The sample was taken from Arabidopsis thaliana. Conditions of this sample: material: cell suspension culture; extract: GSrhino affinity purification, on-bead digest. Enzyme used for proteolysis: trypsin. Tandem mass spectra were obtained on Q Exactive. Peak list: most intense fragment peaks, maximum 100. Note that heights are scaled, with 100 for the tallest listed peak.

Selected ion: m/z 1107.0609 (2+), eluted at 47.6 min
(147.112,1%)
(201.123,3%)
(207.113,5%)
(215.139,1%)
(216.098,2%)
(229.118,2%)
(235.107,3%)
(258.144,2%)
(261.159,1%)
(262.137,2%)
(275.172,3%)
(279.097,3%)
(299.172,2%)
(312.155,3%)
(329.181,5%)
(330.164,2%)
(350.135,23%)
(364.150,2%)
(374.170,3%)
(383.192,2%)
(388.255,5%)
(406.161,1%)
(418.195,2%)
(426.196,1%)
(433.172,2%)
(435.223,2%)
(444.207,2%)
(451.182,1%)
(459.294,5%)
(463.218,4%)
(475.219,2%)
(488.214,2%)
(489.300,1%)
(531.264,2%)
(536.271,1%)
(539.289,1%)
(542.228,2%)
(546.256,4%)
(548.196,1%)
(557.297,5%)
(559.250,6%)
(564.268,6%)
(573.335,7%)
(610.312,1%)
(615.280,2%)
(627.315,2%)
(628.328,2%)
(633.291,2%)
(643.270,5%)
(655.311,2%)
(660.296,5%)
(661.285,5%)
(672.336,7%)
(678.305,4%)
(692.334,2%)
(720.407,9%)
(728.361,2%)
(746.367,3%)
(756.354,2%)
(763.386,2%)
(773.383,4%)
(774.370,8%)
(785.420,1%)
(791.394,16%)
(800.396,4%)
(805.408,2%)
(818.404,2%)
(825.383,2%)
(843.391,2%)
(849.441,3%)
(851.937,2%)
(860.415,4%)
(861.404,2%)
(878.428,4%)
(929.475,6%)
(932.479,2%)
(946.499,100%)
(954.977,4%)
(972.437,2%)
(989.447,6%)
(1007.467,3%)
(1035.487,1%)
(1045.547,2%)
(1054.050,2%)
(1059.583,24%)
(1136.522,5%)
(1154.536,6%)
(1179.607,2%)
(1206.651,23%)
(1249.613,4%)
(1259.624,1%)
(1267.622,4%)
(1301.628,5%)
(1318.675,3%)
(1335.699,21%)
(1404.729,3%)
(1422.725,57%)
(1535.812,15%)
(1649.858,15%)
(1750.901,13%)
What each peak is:
- 147.112: y1 +K
- 275.172: y2 +Q
- 388.255: y3 +L
- 459.294: y4 +A
- 573.335: y5 +N
- 720.407: y6 +F
- 849.441: y7 +E
- 946.499: y8 +P
- 1059.583: y9 +L
- 1206.651: y10 +F
- 1335.699: y11 +E
- 1422.725: y12 +S
- 1535.812: y13 +L
- 1649.858: y14 +N
- 1750.901: y15 +T
- 235.107: b2 +AY
- 350.135: b3 +D
- 463.218: b4 +L
- 564.268: b5 +T
- 678.305: b6 +N
- 791.394: b7 +L
- 878.428: b8 +S
- 1007.467: b9 +E
- 1154.536: b10 +F
- 1267.622: b11 +L
- 258.144: y2-NH3
- 929.475: y8-NH3
- 1318.675: y11-NH3
- 1404.729: y12-H2O
- 546.256: b5-H2O
- 660.296: b6-H2O
- 661.285: b6-NH3
- 773.383: b7-H2O
- 774.370: b7-NH3
- 860.415: b8-H2O
- 861.404: b8-NH3
- 989.447: b9-H2O
- 1136.522: b10-H2O
- 1249.613: b11-H2O
- 207.113: a2
- 435.223: a4
- 536.271: a5
- 201.123: internal LS
- 215.139: internal LT
- 216.098: internal TN
- 229.118: internal DL
- 261.159: internal FL
- 279.097: internal YD
- 299.172: internal NAL
- 312.155: internal DLT-H2O
- 329.181: internal LTN
- 330.164: internal DLT
- 364.150: internal SEF
- 374.170: internal PEF
- 444.207: internal DLTN
- 488.214: internal PEFN
- 559.250: internal PEFNA
- 672.336: internal PEFNAL
Assignment: AYDLTNLSEFLPEFNALQK, 0.99
Elemental formula: C102H153N23O32 | Calculated monoisotopic mass: 2212.1052 Da | Explained intensity: 84% | Bond coverage: 17 of 18 | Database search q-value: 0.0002 | Precursor neutral mass: 2212.107 Da